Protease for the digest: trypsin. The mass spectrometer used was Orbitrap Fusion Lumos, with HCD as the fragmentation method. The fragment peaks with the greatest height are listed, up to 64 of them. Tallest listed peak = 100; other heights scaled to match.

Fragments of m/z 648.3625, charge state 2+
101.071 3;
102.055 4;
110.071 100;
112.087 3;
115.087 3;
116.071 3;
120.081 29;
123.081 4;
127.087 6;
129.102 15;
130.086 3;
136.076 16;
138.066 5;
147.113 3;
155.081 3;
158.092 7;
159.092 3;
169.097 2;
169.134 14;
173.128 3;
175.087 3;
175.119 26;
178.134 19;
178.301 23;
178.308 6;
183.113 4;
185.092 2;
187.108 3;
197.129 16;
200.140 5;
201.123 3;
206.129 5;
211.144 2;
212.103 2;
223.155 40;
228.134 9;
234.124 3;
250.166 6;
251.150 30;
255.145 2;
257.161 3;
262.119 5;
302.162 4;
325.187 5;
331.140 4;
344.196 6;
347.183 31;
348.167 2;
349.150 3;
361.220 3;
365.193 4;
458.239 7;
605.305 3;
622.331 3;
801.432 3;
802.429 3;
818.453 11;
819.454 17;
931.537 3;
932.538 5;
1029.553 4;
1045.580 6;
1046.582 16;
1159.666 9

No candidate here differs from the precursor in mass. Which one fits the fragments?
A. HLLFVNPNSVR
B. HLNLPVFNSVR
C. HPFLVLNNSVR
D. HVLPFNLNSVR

Choose B, HLNLPVFNSVR. Number of matched b and y ions: 4 for A, 8 for B, 2 for C and 2 for D.

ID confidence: 99%
Fragment annotation:
- H immonium, 110.071
- R-NH3 immonium, 112.087
- F immonium, 120.081
- y1-NH3, 158.092
- internal SV-H2O, 169.097
- internal PV-CO, 169.134
- y1, 175.119
- internal SV, 187.108
- internal PV, 197.129
- internal LN-CO, 200.140
- internal LP, 211.144
- a2, 223.155
- internal LN, 228.134
- internal FN-CO, 234.124
- b2, 251.150
- y2-NH3, 257.161
- internal FN, 262.119
- internal NLP, 325.187
- internal FNS-H2O, 331.140
- y3-NH3, 344.196
- b3-H2O, 347.183
- b3-NH3, 348.167
- internal FNS, 349.150
- y3, 361.220
- b3, 365.193
- y4-NH3, 458.239
- y5-NH3, 605.305
- y5, 622.331
- y7-NH3, 801.432
- y7, 818.453
- y8, 931.537
- y9, 1045.580